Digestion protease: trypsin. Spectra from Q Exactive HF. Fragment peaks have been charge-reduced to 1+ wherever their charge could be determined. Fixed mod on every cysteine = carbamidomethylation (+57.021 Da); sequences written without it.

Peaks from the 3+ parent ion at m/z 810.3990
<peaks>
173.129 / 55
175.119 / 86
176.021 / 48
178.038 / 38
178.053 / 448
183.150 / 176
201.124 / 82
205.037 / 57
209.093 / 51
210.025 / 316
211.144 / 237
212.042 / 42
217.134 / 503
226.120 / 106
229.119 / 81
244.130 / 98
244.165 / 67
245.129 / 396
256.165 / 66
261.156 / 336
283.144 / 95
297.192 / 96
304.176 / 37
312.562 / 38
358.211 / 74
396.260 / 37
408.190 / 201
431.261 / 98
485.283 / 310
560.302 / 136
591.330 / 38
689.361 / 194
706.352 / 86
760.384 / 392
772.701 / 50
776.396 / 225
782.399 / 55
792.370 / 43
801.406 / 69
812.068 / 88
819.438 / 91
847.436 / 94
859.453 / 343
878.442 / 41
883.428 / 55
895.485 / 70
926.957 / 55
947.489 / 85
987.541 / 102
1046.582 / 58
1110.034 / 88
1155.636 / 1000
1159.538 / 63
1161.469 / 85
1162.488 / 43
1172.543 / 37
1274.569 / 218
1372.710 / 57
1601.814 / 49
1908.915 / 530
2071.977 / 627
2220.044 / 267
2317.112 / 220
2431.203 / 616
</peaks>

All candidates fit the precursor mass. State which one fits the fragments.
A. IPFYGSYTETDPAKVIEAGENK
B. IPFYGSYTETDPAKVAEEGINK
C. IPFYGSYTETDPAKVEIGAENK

B, i.e. IPFYGSYTETDPAKVAEEGINK. b and y ions matched in the spectrum: 14 for A, 16 for B and 14 for C.

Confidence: 99%
Fragment annotation: a2 183.150 | b2 211.144 | internal PF-CO 217.134 | y2-NH3 244.130 | internal PF 245.129 | y2 261.156 | internal PAK 297.192 | b3 358.211 | internal PAKV 396.260 | internal PFY 408.190 | y4 431.261 | y5 560.302 | y7 760.384 | y21+++ 772.701 | y15++ 801.406 | y8 859.453 | y9 987.541 | y20++ 1110.034 | y11 1155.636 | b10 1159.538 | b11 1274.569 | y15 1601.814 | y18 1908.915 | y19 2071.977